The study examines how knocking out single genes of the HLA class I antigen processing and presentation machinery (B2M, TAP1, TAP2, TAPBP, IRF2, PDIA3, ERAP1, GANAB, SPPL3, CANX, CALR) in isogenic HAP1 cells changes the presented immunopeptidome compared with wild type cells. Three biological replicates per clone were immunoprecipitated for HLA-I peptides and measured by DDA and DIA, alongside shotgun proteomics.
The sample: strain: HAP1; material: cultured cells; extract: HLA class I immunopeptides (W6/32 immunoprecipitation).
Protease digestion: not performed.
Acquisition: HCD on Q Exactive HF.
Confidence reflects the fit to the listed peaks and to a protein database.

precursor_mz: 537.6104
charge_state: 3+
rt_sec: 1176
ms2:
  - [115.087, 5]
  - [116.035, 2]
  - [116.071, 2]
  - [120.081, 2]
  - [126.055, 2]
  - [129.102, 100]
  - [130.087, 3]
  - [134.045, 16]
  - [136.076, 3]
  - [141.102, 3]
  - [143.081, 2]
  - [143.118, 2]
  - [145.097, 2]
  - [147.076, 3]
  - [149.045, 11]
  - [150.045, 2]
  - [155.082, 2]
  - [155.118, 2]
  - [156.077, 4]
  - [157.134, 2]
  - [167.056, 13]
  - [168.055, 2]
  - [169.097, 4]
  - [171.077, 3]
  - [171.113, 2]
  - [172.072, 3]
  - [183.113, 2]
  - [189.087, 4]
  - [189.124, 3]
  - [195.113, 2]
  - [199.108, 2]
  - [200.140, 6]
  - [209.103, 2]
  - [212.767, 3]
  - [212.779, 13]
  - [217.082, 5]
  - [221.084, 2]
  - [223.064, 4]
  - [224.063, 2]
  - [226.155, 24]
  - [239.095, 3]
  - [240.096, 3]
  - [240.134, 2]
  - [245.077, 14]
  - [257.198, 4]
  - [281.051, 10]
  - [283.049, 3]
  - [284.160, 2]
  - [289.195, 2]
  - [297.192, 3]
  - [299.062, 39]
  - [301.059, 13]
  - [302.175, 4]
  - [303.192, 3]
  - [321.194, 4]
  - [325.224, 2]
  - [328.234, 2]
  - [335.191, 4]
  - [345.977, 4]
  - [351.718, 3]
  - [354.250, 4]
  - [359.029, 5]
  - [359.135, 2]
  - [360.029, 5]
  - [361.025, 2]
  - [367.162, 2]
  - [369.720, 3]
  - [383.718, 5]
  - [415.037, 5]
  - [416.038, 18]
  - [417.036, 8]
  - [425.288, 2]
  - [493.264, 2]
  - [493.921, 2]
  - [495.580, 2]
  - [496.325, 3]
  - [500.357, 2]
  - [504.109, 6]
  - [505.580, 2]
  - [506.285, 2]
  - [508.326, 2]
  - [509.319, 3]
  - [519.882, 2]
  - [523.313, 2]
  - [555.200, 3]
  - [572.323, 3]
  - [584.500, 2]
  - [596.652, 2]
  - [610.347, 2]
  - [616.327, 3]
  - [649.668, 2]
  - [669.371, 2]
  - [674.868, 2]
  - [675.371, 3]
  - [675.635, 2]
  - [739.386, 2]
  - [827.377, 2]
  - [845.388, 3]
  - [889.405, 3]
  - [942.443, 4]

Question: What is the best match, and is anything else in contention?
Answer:
1. PKKM(ox)APPPKEVEED [0.99]

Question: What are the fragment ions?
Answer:
116.04,y1-H2O
134.05,y1
226.16,b2
245.08,y2-H2O
335.19,b6²⁺
354.25,b3
383.72,b7²⁺
508.33,b5-CH4SO
572.32,b5
610.35,b11²⁺
669.37,b6
674.87,b12²⁺
675.37,b12²⁺ isotope
739.39,b13²⁺
827.38,y7-H2O
845.39,y7
942.44,y8